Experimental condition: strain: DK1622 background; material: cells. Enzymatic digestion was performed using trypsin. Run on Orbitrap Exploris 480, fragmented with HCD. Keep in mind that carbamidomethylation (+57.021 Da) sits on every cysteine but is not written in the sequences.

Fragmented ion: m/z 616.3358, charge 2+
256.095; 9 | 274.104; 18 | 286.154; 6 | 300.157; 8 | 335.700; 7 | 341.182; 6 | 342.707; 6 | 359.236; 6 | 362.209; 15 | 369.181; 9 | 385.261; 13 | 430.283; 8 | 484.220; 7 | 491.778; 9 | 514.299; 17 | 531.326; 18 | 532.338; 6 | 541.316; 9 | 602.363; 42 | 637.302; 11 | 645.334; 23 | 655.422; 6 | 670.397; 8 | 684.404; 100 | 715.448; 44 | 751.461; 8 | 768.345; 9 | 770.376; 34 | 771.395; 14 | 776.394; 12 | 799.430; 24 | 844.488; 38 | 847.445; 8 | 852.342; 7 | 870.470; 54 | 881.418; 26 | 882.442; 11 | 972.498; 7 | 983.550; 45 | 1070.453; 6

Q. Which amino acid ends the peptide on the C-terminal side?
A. It is arginine (R).

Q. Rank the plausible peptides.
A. TFIADPEGIIR (99%)

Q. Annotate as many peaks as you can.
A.
300.16  internal IAD
342.71  y6^2
362.21  b3
645.33  b6
684.40  y6
799.43  y7
870.47  y8
983.55  y9

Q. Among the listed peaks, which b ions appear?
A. b3 and b6.

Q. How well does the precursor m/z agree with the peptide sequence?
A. Since the calculated m/z is 616.3377, the error works out to -3.1 ppm.